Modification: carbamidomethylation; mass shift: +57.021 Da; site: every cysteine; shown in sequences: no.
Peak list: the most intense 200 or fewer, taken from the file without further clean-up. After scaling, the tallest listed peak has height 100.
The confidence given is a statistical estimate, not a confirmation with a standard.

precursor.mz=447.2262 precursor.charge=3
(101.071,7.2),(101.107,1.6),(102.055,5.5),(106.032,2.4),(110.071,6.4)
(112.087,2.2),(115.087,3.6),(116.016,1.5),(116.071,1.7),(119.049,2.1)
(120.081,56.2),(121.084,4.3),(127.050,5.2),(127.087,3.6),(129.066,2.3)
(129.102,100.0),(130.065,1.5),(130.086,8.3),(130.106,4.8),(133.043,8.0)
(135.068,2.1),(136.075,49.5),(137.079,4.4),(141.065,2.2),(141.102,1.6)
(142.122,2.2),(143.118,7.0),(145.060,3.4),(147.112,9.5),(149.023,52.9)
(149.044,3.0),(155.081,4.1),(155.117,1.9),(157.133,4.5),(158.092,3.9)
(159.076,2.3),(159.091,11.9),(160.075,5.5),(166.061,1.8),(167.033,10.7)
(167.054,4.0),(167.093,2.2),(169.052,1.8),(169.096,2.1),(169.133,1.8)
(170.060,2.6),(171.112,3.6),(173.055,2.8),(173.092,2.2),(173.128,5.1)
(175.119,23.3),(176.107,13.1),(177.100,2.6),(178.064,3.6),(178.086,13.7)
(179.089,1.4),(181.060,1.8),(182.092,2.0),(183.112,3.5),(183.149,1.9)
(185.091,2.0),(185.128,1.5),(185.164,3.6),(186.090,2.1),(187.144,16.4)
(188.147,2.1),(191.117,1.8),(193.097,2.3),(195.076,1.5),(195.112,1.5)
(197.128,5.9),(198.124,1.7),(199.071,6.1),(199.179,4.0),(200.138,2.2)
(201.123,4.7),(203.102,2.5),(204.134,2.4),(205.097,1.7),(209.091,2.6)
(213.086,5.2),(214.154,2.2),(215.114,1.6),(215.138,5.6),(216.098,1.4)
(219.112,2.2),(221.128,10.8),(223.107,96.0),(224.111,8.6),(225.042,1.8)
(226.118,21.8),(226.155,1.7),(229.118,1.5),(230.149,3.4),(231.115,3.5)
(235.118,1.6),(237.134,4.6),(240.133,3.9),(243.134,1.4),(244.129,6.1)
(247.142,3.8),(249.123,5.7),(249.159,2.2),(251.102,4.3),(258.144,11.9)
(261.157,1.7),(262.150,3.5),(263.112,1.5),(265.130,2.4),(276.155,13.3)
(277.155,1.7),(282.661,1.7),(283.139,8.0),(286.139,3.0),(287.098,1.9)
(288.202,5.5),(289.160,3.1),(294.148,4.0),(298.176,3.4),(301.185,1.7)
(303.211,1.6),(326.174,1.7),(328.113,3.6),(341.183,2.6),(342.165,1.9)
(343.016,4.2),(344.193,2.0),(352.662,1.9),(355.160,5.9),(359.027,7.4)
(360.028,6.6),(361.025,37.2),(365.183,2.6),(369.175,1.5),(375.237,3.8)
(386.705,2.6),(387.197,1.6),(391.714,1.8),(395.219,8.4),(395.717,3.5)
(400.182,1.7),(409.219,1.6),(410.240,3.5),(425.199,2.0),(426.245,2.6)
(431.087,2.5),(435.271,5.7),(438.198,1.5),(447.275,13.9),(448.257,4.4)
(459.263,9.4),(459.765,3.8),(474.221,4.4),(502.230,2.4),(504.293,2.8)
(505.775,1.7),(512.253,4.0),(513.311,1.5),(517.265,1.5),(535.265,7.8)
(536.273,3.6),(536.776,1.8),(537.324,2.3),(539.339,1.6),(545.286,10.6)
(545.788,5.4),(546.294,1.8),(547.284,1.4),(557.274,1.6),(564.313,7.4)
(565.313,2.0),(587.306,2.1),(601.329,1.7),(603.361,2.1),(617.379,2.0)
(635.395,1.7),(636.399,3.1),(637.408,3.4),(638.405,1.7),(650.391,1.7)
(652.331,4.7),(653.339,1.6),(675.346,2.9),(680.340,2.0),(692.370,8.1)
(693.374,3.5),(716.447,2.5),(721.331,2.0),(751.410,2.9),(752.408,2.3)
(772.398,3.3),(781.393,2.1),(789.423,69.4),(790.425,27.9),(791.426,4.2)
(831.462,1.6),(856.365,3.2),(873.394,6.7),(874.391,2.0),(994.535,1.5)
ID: SYGDKPQEFLR
ID confidence: confident, 99%
Molecular formula: C60H90N16O19
Theoretical neutral mass: 1338.6568 Da
Precursor error: -0.0 ppm
Intensity explained: 38%
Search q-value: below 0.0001
Species: Phaeodactylum tricornutum
Order taken from the database: S1-Y2, G3-D4
Interpreted peaks: y1 (175.119), y2 (288.202), y3 (435.271), y4 (564.313), y4^2+ (282.661), y5 (692.370), y6 (789.423), y6^2+ (395.219), y7^2+ (459.263), y9^2+ (545.286), b2 (251.102), y1-NH3 (158.092), y4-NH3 (547.284), y5-NH3 (675.346), y6-NH3 (772.398), y6-NH3^2+ (386.705), a2 (223.107), internal DKP (341.183), internal PQE (355.160), internal PQEF (502.230), immonium Q (101.071), immonium K (101.107), immonium E (102.055), immonium R-NH3 (112.087), immonium F (120.081), immonium Y (136.075), immonium F isotope (121.084), immonium Y isotope (137.079), a2 isotope (224.111), y6^2+ isotope (395.717), y7^2+ isotope (459.765), y9^2+ isotope (545.788), y9^2+ 2nd isotope (546.294), y4 isotope (565.313), y5 isotope (693.374), y6 isotope (790.425), y6 2nd isotope (791.426)

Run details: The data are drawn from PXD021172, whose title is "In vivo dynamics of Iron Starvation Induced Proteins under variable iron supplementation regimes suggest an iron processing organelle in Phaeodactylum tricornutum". Taxonomy: Phaeodactylum tricornutum. Recorded for this sample: material: cells. Protein cleavage by trypsin. The mass spectrometer used for acquisition was Q Exactive Plus.